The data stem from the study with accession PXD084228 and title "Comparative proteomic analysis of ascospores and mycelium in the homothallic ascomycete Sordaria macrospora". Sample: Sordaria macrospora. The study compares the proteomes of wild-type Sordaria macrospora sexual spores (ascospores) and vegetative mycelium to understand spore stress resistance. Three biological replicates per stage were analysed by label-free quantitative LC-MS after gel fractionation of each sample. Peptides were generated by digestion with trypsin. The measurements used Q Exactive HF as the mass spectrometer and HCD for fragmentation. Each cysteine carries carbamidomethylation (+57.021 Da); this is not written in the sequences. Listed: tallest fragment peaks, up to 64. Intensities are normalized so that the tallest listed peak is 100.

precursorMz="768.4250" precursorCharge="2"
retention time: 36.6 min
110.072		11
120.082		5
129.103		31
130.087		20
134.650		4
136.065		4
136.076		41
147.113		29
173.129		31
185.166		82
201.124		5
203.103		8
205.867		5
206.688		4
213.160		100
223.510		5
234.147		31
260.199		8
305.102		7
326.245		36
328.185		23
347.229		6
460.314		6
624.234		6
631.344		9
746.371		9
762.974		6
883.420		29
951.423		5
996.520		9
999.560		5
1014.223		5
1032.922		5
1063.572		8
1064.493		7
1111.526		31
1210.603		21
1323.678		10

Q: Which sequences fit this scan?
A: LVLVDLHDNQEIK, 99%

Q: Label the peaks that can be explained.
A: {"b2": 213.16, "a2": 185.17, "b3": 326.25, "y9": 1111.53, "y1-H2O": 129.10, "y1": 147.11, "y7": 883.42, "int(LVD)": 328.19, "y10": 1210.60, "y1-NH3": 130.09, "immonium H": 110.07, "y11": 1323.68, "y8": 996.52, "y5": 631.34, "y6": 746.37, "y2": 260.20}

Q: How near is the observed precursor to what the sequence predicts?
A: With a calculated m/z of 768.4250, the error comes to 0.0 ppm.

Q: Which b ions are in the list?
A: b2 and b3.